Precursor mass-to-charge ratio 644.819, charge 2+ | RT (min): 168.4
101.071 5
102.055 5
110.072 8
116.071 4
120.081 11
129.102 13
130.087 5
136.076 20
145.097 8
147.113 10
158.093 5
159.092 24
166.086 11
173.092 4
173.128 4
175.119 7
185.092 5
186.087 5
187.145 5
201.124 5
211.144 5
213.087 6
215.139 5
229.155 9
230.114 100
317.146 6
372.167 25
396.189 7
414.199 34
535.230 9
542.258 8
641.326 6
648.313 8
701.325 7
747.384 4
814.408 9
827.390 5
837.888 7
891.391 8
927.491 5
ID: NAWYLVGAPSPN, very high
Formula: C60H85N15O17; Calculated monoisotopic mass: 1287.6248 Da; Share of listed intensity explained: 62%; Source protein: MMS19 nucleotide excision repair protein (Mms19, Q95U54); Order not fixed by the main ion series: N1-A2, G7-A8, P11-N12
Interpreted peaks: 230.114 (y2); 317.146 (y3); 414.199 (y4); 542.258 (y6); 641.326 (y7); 186.087 (b2); 372.167 (b3); 535.230 (b4); 648.313 (b5); 747.384 (b6); 213.087 (y2-NH3); 396.189 (y4-H2O); 158.093 (a2); 185.092 (internal PS); 136.076 (immonium Y); 159.092 (immonium W)

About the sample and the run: The sample was prepared from Drosophila melanogaster. S2R+ cells depleted by dsRNA over 6 days, MG132 for 6 h before RIPA lysis; SILAC heavy/light lysates mixed 1:1, in-gel trypsin digestion, C18 StageTips; LC-MS/MS on Q Exactive Plus, MaxQuant quantification. Recorded for this sample: strain: S2R+; material: cells; genotype: control knockdown (lacZ dsRNA). The protease used was trypsin. Fragmentation: HCD; instrument: Q Exactive Plus.